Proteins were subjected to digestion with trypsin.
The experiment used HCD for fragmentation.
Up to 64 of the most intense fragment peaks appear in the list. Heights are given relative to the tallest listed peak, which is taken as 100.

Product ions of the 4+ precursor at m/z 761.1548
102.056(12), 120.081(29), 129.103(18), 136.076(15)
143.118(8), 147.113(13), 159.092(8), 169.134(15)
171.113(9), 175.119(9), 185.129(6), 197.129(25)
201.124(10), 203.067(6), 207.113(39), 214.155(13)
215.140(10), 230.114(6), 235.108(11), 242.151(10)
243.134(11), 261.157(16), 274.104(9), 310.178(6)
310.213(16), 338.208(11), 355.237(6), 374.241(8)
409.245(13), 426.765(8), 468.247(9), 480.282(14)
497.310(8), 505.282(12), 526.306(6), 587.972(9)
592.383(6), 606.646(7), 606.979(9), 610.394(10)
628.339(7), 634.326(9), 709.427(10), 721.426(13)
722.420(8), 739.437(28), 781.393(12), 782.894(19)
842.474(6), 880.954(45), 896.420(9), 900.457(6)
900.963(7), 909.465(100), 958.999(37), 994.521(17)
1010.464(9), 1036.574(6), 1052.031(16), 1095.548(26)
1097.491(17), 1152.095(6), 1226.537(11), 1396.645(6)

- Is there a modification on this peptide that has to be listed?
  None to report.

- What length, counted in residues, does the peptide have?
  Peptide length = 28 residues.

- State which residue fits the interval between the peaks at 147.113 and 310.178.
  For a gap of 163.065, the match is tyrosine (Y), with residue mass 163.063.

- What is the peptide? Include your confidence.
  QLLAALEISDAVGPVFLGHRDELEGTYK (prob. 99%)

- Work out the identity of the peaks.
  102.056 imm(E), 120.081 imm(F), 129.103 y1-H2O, 136.076 imm(Y), 143.118 int. AV-CO, 147.113 y1, 169.134 int. PV-CO, 171.113 int. AV, 185.129 int. LA, 197.129 int. PV, 201.124 int. IS, 203.067 int. SD, 214.155 a2, 215.140 int. LE-CO, 242.151 b2, 243.134 int. LE, 274.104 int. SDA, 310.178 y2, 338.208 b3-NH3, 355.237 b3, 409.245 b4-NH3, 468.247 y4, 480.282 b5-NH3, 497.310 b5, 592.383 b6-H2O, 606.646 y16 3+, 606.979 y16 3+ isotope, 610.394 b6, 721.426 b7-H2O, 739.437 b7, 782.894 y13 2+, 880.954 y15 2+, 900.457 y16-H2O 2+, 900.963 y16-H2O 2+ isotope, 909.465 y16 2+, 958.999 y17 2+, 994.521 y18 2+, 1036.574 b10-H2O, 1052.031 y19 2+, 1095.548 y20 2+, 1152.095 y21 2+

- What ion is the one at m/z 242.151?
  m/z 242.151 = b2; the first 2 residues (QL), charge 1+.

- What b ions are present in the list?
  b2, b3, b5, b6 and b7.

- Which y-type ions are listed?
  y1, y2, y4, y13, y15, y16, y17, y18, y19, y20 and y21.

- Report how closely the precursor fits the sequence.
  The theoretical m/z is 761.1540, which gives an error of +1.0 ppm.